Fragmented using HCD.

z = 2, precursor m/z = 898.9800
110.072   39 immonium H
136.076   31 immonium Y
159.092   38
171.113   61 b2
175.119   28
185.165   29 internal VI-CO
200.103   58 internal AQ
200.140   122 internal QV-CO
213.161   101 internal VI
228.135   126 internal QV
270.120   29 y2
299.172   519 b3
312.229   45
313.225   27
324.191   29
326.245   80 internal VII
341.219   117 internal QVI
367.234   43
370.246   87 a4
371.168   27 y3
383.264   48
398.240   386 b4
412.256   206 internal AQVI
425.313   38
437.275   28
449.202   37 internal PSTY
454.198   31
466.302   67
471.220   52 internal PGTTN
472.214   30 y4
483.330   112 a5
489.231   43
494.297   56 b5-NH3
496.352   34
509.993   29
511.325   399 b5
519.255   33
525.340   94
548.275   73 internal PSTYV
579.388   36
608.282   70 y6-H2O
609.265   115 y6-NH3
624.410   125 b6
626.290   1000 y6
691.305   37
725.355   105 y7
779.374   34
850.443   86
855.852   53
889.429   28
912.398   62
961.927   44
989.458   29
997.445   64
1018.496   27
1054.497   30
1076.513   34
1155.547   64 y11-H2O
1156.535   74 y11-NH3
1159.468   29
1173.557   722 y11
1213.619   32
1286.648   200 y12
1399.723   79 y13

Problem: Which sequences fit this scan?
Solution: VAQVIIPSTYVPGTTNH (0.99)